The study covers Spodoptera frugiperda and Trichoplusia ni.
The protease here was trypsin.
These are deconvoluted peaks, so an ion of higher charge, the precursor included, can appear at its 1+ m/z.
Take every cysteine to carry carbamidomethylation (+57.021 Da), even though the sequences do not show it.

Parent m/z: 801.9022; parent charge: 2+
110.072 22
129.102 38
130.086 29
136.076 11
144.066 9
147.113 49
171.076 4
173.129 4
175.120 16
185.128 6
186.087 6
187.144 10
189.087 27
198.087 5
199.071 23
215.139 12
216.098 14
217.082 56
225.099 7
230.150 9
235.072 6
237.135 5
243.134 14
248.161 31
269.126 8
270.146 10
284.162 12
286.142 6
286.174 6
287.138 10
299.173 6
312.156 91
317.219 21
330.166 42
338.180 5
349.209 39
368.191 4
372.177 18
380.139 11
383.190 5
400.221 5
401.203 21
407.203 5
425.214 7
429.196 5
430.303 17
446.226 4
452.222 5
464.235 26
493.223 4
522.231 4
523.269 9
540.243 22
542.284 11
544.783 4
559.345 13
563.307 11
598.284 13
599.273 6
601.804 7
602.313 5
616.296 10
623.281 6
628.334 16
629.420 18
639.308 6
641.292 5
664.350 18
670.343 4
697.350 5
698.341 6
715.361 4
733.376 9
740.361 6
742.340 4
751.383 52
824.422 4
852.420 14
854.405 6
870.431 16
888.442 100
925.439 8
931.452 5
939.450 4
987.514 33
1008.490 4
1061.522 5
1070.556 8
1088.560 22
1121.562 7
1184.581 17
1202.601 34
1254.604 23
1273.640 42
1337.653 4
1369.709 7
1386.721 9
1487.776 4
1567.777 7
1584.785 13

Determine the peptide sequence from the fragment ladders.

Precursor m/z = 801.9022, charge = 2+, neutral mass = 1601.790 Da.

y ions: C-terminus first, starting mass water plus a proton (19.018):
y1 147.113: +128.095 = K
y2 248.161: +101.048 = T
y3 349.209: +101.048 = T
y4 464.235: +115.026 = D
y5 563.307: +99.072 = V
y6 664.350: +101.043 = T
y7 751.383: +87.033 = S
y8 888.442: +137.059 = H
y9 987.514: +99.072 = V
y10 1088.560: +101.046 = T
y11 1202.601: +114.041 = N
y12 1273.640: +71.039 = A
y13 1386.721: +113.081 = L/I
y14 1487.776: +101.055 = T
Beyond the last y ion, up to the whole peptide (MH+): 115.02 = D

With a proton (1.007) as the starting point, the b ladder from the N-terminus reads:
b2 217.082: +216.075 = a gap (could be D + T, or E + S, in either order)
b3 330.166: +113.084 = L/I
b4 401.203: +71.037 = A
b6 616.296: +215.093 = a gap (could be N + T, or Q + S, in either order)
b7 715.361: +99.065 = V
b8 852.420: +137.059 = H
b9 939.450: +87.030 = S
b 1254.604: +315.154 = residues left unassigned
Going from the last b ion to the whole peptide (MH+ minus water): 330.18 = residues left unassigned

The peptide assignment is DTLANTVHSTVDTTK, for which the calculated mass is 1601.790 Da. The ladders do not distinguish L from I.

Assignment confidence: 99%
Assigned peaks:
110.072,immonium H
129.102,y1-H2O
130.086,y1-NH3
147.113,y1
185.128,int. LA
186.087,int. AN
187.144,int. TL-CO
189.087,a2
198.087,int. NT-H2O
199.071,b2-H2O
215.139,int. TL
216.098,int. NT
217.082,b2
225.099,int. HS
230.150,y2-H2O
237.135,int. VH
248.161,y2
269.126,int. ANT-H2O
286.174,int. TLA
287.138,int. ANT
299.173,int. LAN
312.156,b3-H2O
330.166,b3
338.180,int. TVH
349.209,y3
383.190,b4-H2O
400.221,int. TLAN
401.203,b4
425.214,int. TVHS
446.226,y4-H2O
464.235,y4
544.783,y10(2+)
563.307,y5
598.284,b6-H2O
599.273,b6-NH3
601.804,y11(2+)
616.296,b6
664.350,y6
697.350,b7-H2O
698.341,b7-NH3
715.361,b7
733.376,y7-H2O
751.383,y7
824.422,a8
852.420,b8
870.431,y8-H2O
888.442,y8
939.450,b9
987.514,y9
1070.556,y10-H2O
1088.560,y10
1121.562,b11-H2O
1184.581,y11-H2O
1202.601,y11
1254.604,b12
1273.640,y12
1386.721,y13
1487.776,y14